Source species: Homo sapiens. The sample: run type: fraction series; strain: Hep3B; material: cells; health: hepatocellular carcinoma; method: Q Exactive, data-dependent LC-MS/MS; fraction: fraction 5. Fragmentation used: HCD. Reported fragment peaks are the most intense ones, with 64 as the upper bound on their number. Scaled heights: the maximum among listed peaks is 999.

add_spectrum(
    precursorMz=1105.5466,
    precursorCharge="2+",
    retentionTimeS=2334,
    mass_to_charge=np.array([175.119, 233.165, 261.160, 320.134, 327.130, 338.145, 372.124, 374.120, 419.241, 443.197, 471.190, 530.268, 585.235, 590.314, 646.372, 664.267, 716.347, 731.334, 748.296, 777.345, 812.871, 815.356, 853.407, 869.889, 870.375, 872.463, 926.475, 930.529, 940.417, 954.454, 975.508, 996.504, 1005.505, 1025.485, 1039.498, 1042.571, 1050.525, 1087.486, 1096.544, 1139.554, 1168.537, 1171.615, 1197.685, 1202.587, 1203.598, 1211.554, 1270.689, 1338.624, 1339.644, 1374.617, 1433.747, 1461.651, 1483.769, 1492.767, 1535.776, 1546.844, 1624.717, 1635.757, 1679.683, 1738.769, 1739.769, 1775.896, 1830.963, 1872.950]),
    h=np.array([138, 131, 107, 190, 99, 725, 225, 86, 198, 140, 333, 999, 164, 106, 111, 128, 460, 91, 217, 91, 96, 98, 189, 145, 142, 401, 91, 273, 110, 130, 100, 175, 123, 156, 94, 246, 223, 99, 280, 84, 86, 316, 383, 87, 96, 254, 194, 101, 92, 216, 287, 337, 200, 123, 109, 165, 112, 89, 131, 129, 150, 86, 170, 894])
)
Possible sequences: {"EAHPNDLYVEGLPENIPFR": 0.99}
Modified residues: none
Theoretical neutral mass: 2209.0804 Da
Share of listed intensity explained: 41%
Bond coverage: 12 of 18
Protein: General transcription factor II-I (GTF2I, P78347)
Taxon: Homo sapiens
Neutral mass: 2209.079 Da
Stretches of unproven order: E1-A2, N5-D6, G11-L12, P13-E14, N15-I16, P17-F18
Fragment matches:
175.119 → y1
419.241 → y3
646.372 → y5
872.463 → y7
1042.571 → y9
1171.615 → y10
1270.689 → y11
1433.747 → y12
1546.844 → y13
1775.896 → y15
1872.950 → y16
1005.505 → y17^2
338.145 → b3
664.267 → b6
777.345 → b7
940.417 → b8
1039.498 → b9
1168.537 → b10
1338.624 → b12
996.504 → y17-18^2
320.134 → b3-18
1096.544 → p-18^2
327.130 → int(PND)